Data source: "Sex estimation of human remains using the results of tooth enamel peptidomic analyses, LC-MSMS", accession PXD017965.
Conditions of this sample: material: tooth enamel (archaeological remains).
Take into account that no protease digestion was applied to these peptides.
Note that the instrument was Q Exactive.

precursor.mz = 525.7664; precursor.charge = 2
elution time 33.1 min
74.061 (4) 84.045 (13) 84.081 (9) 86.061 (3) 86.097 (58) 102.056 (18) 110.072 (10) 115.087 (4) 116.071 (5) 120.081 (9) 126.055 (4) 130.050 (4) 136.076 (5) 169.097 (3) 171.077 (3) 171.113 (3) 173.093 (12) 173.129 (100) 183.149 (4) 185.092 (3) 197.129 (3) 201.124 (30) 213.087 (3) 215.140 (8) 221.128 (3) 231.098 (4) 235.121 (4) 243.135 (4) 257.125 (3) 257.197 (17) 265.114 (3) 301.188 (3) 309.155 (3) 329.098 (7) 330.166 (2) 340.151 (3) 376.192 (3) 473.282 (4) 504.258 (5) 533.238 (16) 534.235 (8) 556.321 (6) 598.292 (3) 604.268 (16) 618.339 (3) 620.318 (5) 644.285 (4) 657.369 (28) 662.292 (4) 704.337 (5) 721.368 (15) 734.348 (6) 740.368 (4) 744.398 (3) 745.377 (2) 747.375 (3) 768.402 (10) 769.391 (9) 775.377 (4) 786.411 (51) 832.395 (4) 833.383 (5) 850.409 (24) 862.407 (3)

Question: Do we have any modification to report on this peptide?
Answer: Yes. Mods: oxidation on M5.

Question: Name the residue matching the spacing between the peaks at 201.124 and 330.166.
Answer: The residue matching the gap of 129.042 is glutamate (E), residue mass 129.043.

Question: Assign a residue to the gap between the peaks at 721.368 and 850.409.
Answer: For a gap of 129.041, the match is glutamate (E), with residue mass 129.043.

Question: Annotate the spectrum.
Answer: 473.282 (y(4)); 620.318 (y(5)); 721.368 (y(6)); 850.409 (y(7)); 201.124 (b(2)); 330.166 (b(3)); 734.348 (b(6)); 862.407 (b(7)); 171.113 (y(2)-H2O); 556.321 (y(5)-CH4SO); 657.369 (y(6)-CH4SO); 704.337 (y(6)-NH3); 786.411 (y(7)-CH4SO); 832.395 (y(7)-H2O); 833.383 (y(7)-NH3); 173.129 (a(2)); 213.087 (int(ET-H2O)); 215.140 (int(LE-CO)); 231.098 (int(ET)); 243.135 (int(LE)); 534.235 (int(ETM(ox)R)); 74.061 (Imm-T); 84.045 (Imm-E-H2O); 86.097 (Imm-L/I); 102.056 (Imm-E)

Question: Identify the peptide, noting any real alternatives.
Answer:
* SLETM(ox)RQLG [99%]

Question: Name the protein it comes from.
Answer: Ameloblastin (AMBN, Q9NP70), residues 43 to 51.

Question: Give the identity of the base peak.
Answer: The ion a(2) gives the peak at m/z 173.129; it corresponds to the first 2 residues (SL), charge 1+, minus CO.

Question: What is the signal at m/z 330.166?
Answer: Peak m/z 330.166 -> b(3): the first 3 residues (SLE), charge 1+.

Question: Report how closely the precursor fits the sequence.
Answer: The m/z should be 525.7660 in theory, so the error is +0.7 ppm.